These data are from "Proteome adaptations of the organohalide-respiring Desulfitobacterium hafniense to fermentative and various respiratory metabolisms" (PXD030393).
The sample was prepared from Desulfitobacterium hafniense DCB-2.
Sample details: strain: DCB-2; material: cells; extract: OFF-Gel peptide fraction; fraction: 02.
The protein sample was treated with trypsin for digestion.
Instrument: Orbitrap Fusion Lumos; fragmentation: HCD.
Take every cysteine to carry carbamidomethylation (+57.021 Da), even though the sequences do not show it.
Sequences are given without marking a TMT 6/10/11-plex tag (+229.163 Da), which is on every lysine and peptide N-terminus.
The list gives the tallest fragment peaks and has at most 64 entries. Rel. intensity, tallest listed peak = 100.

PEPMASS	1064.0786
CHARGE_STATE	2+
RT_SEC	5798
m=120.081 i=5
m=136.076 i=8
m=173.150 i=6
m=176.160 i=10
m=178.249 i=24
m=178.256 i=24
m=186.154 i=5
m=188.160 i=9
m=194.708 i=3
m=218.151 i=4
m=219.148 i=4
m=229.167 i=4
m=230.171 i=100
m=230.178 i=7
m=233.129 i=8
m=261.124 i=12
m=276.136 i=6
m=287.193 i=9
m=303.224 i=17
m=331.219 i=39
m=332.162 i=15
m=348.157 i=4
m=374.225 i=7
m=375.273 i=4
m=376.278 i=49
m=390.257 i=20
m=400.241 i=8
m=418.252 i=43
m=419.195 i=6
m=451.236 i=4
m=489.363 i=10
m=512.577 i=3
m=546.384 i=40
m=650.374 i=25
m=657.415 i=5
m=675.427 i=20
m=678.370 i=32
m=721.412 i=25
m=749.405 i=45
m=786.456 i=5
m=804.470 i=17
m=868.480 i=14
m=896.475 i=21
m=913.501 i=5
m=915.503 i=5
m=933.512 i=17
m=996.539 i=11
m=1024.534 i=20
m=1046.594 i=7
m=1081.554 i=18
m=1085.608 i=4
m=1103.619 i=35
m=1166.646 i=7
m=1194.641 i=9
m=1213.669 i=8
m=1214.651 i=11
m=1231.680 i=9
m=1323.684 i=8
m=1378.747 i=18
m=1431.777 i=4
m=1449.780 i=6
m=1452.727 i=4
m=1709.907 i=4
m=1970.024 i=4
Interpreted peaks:
| m/z | ion |
|---|---|
| 376.28 | y1 |
| 489.36 | y2 |
| 546.38 | y3 |
| 675.43 | y4 |
| 804.47 | y5 |
| 933.51 | y6 |
| 1046.59 | y7 |
| 1103.62 | y8 |
| 1231.68 | y9 |
| 1378.75 | y10 |
| 1449.78 | y11 |
| 1709.91 | y13 |
| 331.22 | b1 |
| 418.25 | b2 |
| 678.37 | b4 |
| 749.41 | b5 |
| 896.48 | b6 |
| 1024.53 | b7 |
| 1081.55 | b8 |
| 1194.64 | b9 |
| 1323.68 | b10 |
| 1452.73 | b11 |
| 657.42 | y4-H2O |
| 786.46 | y5-H2O |
| 915.50 | y6-H2O |
| 1085.61 | y8-H2O |
| 1213.67 | y9-H2O |
| 1214.65 | y9-NH3 |
| 1431.78 | y11-H2O |
| 400.24 | b2-H2O |
| 303.22 | a1 |
| 390.26 | a2 |
| 650.37 | a4 |
| 721.41 | a5 |
| 868.48 | a6 |
| 996.54 | a7 |
| 1166.65 | a9 |
| 233.13 | internal PY-CO |
| 261.12 | internal PY |
| 276.14 | internal FQ |
| 332.16 | internal PYA |
| 348.16 | internal SPY |
| 419.20 | internal SPYA |
| 120.08 | imm. F |
| 136.08 | imm. Y |
| 230.17 | intact tag |
Hits:
1) TSPYAFQGLEEEGLK: 99%
PTMs: only the fixed ones | Formula: C91[13C]8H153N19[15N]2O30 | Monoisotopic mass: 2126.1301 Da | Precursor mass error: +5.9 ppm | Protein: Phospho-2-dehydro-3-deoxyheptonate aldolase (Dhaf_3394, B8FPI0) | Location: 134-148